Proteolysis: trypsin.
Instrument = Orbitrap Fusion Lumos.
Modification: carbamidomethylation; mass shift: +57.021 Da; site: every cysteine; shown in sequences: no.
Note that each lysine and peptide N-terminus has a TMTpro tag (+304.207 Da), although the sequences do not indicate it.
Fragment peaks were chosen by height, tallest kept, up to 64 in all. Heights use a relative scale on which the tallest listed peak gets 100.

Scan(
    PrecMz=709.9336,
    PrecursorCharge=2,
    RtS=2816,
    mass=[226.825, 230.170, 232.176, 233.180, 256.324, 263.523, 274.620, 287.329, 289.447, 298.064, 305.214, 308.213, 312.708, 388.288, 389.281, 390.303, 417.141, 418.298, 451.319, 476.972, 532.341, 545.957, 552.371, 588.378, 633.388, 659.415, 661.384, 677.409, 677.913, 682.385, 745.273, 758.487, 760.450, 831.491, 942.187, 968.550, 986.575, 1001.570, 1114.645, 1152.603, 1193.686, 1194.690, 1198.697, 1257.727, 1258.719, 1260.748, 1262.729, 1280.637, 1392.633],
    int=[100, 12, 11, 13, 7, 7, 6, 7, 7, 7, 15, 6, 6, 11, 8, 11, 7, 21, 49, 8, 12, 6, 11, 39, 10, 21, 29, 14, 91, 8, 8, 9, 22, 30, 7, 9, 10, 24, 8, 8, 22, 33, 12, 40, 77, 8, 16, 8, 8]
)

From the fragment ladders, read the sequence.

Precursor m/z = 709.9336, charge = 2+, neutral mass = 1417.853 Da.

y ions in order from the C-terminus, measured from water plus a proton (19.018):
y1 451.319: +432.301 = K(+304.21)
y2 588.378: +137.059 = H
y3 659.415: +71.037 = A
y4 758.487: +99.072 = V
y6 1001.570: +243.083 = a mass that would fit D + Q, or E + N, or G + W
Gap from the last y ion to MH+: 417.29 = L/I with the terminal +304.21

b ions: N-terminus first, starting mass one proton (1.007):
b1 418.298: +417.291 = L/I with the terminal +304.21
b2 532.341: +114.043 = N
b3 661.384: +129.043 = E
b4 760.450: +99.066 = V
b5 831.491: +71.041 = A
b6 968.550: +137.059 = H
What is left from the last b ion to MH+ less water: 432.30 = K(+304.21)

LNEVAHK, calculated mass 1417.854 Da, is the peptide that was matched. The ladders do not distinguish L from I.

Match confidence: almost certain
Fragment assignments:
intact tag 305.21
a1 390.30
b1 418.30
y1 451.32
b2 532.34
y2 588.38
a3 633.39
y3 659.42
b3 661.38
y4 758.49
b4 760.45
b5 831.49
b6 968.55
y6 1001.57